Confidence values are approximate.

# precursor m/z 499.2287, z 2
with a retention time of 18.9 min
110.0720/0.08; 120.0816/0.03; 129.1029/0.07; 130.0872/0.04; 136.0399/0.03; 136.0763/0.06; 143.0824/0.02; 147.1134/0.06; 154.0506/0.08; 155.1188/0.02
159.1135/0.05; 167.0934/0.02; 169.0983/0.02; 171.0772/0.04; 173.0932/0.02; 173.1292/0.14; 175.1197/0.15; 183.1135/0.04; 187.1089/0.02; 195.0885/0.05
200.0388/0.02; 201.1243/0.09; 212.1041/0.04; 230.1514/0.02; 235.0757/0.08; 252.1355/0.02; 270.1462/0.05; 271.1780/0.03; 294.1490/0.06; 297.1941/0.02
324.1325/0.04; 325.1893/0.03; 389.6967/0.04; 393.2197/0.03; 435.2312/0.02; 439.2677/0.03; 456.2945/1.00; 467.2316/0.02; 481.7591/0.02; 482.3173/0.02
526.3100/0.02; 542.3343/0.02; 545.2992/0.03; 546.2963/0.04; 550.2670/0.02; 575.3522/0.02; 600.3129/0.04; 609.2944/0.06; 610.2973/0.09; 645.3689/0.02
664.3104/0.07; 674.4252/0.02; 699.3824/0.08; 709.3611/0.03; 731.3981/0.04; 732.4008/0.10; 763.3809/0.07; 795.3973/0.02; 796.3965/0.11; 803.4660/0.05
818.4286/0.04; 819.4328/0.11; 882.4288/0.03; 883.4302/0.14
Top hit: SM(ox)VNLM(ox)DR
Assignment confidence: fairly high, 90%
Mods: oxidation on M2 and oxidation on M6
Molecular formula: C38H68N12O15S2
Calculated monoisotopic mass: 996.4369 Da
Explained intensity: 16%
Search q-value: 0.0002
Protein: Calpain-1 catalytic subunit (CAPN1, P07384)
Protein positions: 592-599
Measured neutral mass: 996.443 Da
Interpreted peaks:
110.0720/0.08 "?"; 120.0816/0.03 "?"; 129.1029/0.07 "?"; 130.0872/0.04 "?"; 136.0399/0.03 "?"; 136.0763/0.06 "?"; 143.0824/0.02 "?"; 147.1134/0.06 "?"; 154.0506/0.08 "?"; 155.1188/0.02 "?"
159.1135/0.05 "?"; 167.0934/0.02 "?"; 169.0983/0.02 "?"; 171.0772/0.04 "b2-CH4SO"; 173.0932/0.02 "?"; 173.1292/0.14 "?"; 175.1197/0.15 "y1"; 183.1135/0.04 "?"; 187.1089/0.02 "?"; 195.0885/0.05 "?"
200.0388/0.02 "?"; 201.1243/0.09 "?"; 212.1041/0.04 "?"; 230.1514/0.02 "?"; 235.0757/0.08 "b2"; 252.1355/0.02 "?"; 270.1462/0.05 "b3-CH4SO"; 271.1780/0.03 "?"; 294.1490/0.06 "?"; 297.1941/0.02 "?"
324.1325/0.04 "?"; 325.1893/0.03 "?"; 389.6967/0.04 "?"; 393.2197/0.03 "?"; 435.2312/0.02 "?"; 439.2677/0.03 "?"; 456.2945/1.00 "?"; 467.2316/0.02 "parent-CH4SO++"; 481.7591/0.02 "?"; 482.3173/0.02 "?"
526.3100/0.02 "?"; 542.3343/0.02 "?"; 545.2992/0.03 "?"; 546.2963/0.04 "?"; 550.2670/0.02 "y4"; 575.3522/0.02 "?"; 600.3129/0.04 "y5-CH4SO"; 609.2944/0.06 "?"; 610.2973/0.09 "?"; 645.3689/0.02 "?"
664.3104/0.07 "y5"; 674.4252/0.02 "?"; 699.3824/0.08 "y6-CH4SO"; 709.3611/0.03 "?"; 731.3981/0.04 "?"; 732.4008/0.10 "?"; 763.3809/0.07 "y6"; 795.3973/0.02 "?"; 796.3965/0.11 "?"; 803.4660/0.05 "?"
818.4286/0.04 "?"; 819.4328/0.11 "?"; 882.4288/0.03 "?"; 883.4302/0.14 "?"

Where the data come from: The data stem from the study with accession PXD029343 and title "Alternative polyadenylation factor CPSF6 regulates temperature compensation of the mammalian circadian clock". organism=Homo sapiens. Sample details: strain: U-2 OS; material: cells. Digestion protease: trypsin. Spectra from Q Exactive HF, fragmentation method HCD.